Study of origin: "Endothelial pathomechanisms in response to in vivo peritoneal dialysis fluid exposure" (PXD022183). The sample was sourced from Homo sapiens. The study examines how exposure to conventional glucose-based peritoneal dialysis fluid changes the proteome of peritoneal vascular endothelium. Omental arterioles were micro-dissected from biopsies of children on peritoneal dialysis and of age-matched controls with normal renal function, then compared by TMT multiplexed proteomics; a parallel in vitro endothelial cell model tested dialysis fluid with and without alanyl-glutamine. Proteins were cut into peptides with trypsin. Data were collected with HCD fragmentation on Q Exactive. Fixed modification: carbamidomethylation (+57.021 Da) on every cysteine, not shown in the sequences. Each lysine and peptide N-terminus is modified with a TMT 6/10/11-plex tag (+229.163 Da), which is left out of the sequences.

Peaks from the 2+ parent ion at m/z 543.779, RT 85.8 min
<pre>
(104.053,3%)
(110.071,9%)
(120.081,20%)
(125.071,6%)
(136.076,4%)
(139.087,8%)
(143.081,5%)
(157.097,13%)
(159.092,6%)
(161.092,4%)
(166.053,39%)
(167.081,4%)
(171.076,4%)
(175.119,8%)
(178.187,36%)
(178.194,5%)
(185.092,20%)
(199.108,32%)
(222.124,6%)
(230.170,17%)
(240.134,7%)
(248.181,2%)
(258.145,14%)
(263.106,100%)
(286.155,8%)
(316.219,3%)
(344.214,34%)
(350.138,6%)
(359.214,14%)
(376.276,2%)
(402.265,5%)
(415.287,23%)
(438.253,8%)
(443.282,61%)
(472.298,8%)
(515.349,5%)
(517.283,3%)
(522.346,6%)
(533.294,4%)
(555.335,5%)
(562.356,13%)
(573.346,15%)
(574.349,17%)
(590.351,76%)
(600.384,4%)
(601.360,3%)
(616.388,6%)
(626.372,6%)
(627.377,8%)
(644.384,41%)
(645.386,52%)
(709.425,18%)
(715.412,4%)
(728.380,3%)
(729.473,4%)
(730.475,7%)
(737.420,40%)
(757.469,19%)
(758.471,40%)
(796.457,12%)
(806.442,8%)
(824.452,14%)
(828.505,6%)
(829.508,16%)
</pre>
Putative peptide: NVFFSPM(ox)
Est. probability: 98%
Mods: oxidation on M7; Elemental formula: C48[13C]4H76N9[15N]O13S; Matched intensity: 56%; Termini: one end was not made by the enzyme; Residues the ladder does not order: none
Fragment matches: 104.05: M immonium, 120.08: F immonium, 157.10: int SP-CO, 166.05: y1, 167.08: int SP-H2O, 185.09: int SP, 199.11: y2-CH4SO, 230.17: whole tag, 263.11: y2, 316.22: a1, 344.21: b1, 350.14: y3, 415.29: a2, 443.28: b2, 562.36: a3, 590.35: b3, 709.43: a4, 737.42: b4, 796.46: a5, 806.44: b5-H2O, 824.45: b5